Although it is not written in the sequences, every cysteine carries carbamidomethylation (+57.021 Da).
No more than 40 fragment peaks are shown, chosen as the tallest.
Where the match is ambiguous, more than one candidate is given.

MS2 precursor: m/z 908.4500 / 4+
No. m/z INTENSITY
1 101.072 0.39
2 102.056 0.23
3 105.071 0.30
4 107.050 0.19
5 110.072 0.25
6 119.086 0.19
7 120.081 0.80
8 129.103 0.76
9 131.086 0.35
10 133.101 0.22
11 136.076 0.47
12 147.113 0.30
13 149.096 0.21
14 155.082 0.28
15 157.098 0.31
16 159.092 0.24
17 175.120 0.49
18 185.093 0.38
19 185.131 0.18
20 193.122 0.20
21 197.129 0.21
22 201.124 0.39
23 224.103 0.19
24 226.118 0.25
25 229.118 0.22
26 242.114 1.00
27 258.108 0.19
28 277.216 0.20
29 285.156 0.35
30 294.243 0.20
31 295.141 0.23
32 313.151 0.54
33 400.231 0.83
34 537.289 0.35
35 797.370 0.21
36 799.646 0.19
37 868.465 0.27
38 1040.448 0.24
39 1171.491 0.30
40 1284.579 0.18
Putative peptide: SPGAPGPLTLKEVEELEQ(deam)LTQQLMQDMEHPQR
Est. probability: 0.30
Other contenders: SPGAPGPLTLKEVEELEQLTQQ(deam)LMQDMEHPQR, probability 0.25; SPGAPGPLTLKEVEELEQLTQ(deam)QLMQDMEHPQR, probability 0.25; SPGAPGPLTLKEVEELEQLTQQLMQDMEHPQR picked at isotope +1, probability 0.10
Taxon: Homo sapiens; Precursor neutral mass: 3629.771 Da
Interpreted peaks (top candidate): 175.120 = y1; 400.231 = y3; 537.289 = y4; 797.370 = y6; 1040.448 = y8; 1171.491 = y9; 1284.579 = y10; 185.093 = b2; 242.114 = b3; 313.151 = b4; 224.103 = b3-H2O; 295.141 = b4-H2O; 157.098 = a2; 285.156 = a4; 155.082 = PG internal; 201.124 = EV-CO internal; 226.118 = PQ internal; 229.118 = EV internal; 101.072 = imm. Q; 102.056 = imm. E; 110.072 = imm. H

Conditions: The biological material was derived from Homo sapiens. Recorded for this sample: material: peripheral blood mononuclear cells; treatment: inflammatory stimulation plus dexamethasone; extract: cytoplasmic proteins. For digestion, trypsin was used. The technique used to fragment the peptides was HCD.